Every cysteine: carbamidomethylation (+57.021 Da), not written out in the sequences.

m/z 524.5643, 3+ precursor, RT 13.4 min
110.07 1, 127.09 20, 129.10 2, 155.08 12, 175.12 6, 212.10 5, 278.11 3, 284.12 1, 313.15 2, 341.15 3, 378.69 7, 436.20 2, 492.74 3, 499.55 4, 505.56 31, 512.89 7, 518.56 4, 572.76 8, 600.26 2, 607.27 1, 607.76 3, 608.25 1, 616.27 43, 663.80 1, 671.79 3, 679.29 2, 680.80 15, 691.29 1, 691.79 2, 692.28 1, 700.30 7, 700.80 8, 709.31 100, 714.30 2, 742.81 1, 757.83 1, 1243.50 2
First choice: GPGESCLDRGCAHR
Match confidence: secure
PTMs: only the fixed ones; Calculated monoisotopic mass: 1570.6729 Da; Intensity explained: 91%; Stretches of unproven order: G10-H13
Ion assignments:
110.07 1 Imm-H, 127.09 20 a2, 129.10 2 ?, 155.08 12 b2, 175.12 6 y1, 212.10 5 b3, 278.11 3 ?, 284.12 1 internal-PGE, 313.15 2 a4, 341.15 3 b4, 378.69 7 y6^2+, 436.20 2 y7^2+, 492.74 3 y8^2+, 499.55 4 ?, 505.56 31 y13^3+, 512.89 7 ?, 518.56 4 parent-H2O^3+, 572.76 8 y9^2+, 600.26 2 y5, 607.27 1 y10-H2O^2+, 607.76 3 y10-NH3^2+, 608.25 1 ?, 616.27 43 y10^2+, 663.80 1 ?, 671.79 3 y11-H2O^2+, 679.29 2 ?, 680.80 15 y11^2+, 691.29 1 ?, 691.79 2 ?, 692.28 1 ?, 700.30 7 y12-H2O^2+, 700.80 8 y12-NH3^2+, 709.31 100 y12^2+, 714.30 2 ?, 742.81 1 ?, 757.83 1 y13^2+, 1243.50 2 ?

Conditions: Conditions of this sample: run type: standard. Precursor fragmentation: HCD. These are synthetic peptides, not a digest.